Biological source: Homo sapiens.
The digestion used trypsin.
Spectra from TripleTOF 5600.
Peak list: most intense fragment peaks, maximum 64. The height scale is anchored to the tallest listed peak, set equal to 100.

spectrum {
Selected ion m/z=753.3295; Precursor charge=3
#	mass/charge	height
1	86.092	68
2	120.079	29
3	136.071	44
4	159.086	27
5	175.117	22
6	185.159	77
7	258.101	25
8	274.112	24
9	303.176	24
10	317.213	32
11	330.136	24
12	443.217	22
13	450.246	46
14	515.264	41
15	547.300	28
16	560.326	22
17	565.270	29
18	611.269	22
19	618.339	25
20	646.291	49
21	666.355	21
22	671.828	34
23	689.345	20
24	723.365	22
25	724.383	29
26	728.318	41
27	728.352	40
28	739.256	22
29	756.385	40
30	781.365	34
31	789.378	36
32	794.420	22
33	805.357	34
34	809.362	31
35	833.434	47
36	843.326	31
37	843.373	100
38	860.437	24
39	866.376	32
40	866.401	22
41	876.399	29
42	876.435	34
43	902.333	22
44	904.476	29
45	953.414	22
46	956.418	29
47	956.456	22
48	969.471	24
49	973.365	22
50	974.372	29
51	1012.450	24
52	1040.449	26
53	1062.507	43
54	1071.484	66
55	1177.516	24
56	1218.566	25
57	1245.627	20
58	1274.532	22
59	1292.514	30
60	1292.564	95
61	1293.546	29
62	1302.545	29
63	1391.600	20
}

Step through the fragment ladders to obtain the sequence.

The 3+ precursor ion, m/z 753.3295, has neutral mass 2256.967 Da.

Stepping through the y ions from the C-terminus, beginning from water plus a proton (19.018):
y1 175.117: +156.099 = R
y2 303.176: +128.059 = Q
y3 450.246: +147.070 = F
y4 565.270: +115.024 = D
y6 843.373: +278.103 = a mass that would fit D + Y, or F + M
y7 956.456: +113.083 = L/I
y8 1071.484: +115.028 = D
y9 1218.566: +147.082 = F
The gap from the last y ion to the whole peptide (MH+) is 1039.41, which corresponds to a gap, not read here

b fragments, read from the N-terminus, starting with one proton (1.007):
b(n) 515.264: +514.257 = a gap, not read here
b(n) 646.291: +131.027 = M
b(n) 809.362: +163.071 = Y
b(n) 866.376: +57.014 = G
b(n) 953.414: +87.038 = S
b(n) 1040.449: +87.035 = S
b(n) 1302.545: +262.096 = a mass that would fit D + F, or M + M

That gives [514.257 Da]MYGSSFDL[278.103 Da]DFQR; these steps do not settle the rest. L is written for L/I.

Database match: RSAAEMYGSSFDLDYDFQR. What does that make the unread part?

- RSAAE: calculated 514.250, observed 514.257
- DY: calculated 278.090, observed 278.103
Its calculated mass is 2256.975 Da, and the precursor gives 2256.967.

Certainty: 0.99
Matched peaks:
ion	m/z
F immonium	120.079
y1	175.117
y2	303.176
y3	450.246
b5	515.264
y4	565.270
b6	646.291
a7	781.365
b7	809.362
y6	843.373
b8	866.376
b9	953.414
y7	956.456
a10	1012.450
b10	1040.449
y8	1071.484
y9	1218.566
b12	1302.545